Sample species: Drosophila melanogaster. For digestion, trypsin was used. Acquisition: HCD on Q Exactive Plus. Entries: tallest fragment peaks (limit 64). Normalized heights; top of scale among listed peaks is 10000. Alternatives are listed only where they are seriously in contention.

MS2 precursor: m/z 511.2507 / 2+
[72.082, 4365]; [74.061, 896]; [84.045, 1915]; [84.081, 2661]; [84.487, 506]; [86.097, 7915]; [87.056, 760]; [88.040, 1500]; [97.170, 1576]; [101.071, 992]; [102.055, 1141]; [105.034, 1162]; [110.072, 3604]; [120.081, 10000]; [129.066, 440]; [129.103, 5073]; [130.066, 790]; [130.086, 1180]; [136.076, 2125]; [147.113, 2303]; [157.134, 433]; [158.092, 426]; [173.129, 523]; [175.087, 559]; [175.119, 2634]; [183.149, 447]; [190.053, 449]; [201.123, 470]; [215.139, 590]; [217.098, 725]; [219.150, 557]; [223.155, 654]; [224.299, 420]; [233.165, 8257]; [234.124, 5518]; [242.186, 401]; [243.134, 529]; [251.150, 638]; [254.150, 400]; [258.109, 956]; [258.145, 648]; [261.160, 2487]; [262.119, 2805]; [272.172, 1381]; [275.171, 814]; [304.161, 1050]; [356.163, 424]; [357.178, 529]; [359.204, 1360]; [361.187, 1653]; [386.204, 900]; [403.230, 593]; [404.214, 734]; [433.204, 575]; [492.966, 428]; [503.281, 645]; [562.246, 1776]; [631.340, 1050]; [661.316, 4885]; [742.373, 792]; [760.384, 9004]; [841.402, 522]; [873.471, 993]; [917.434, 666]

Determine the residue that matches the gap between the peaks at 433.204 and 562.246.
It works out to 129.042, which fits glutamate (E) (residue mass 129.043).

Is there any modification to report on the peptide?
No, there is none to report.

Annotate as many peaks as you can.
y1 +R at 175.119; y2 +E at 304.161; y3 +E at 433.204; y4 +E at 562.246; y5 +V at 661.316; y6 +V at 760.384; b2 +NF at 262.119; b3 +V at 361.187; y1-NH3 at 158.092; y6-H2O at 742.373; a1 at 87.056; a2 at 234.124; immonium V at 72.082; immonium E-H2O at 84.045; immonium E at 102.055; immonium F at 120.081

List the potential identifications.
1. NFVVEEER (confidence 99%)
Probably co-isolated: FLEQVEQK (2+, m/z 510.77): y1 at 147.113; b2 at 261.160; y2 at 275.171; y3 at 404.214; y4 at 503.281; y5 at 631.340; y7 at 873.471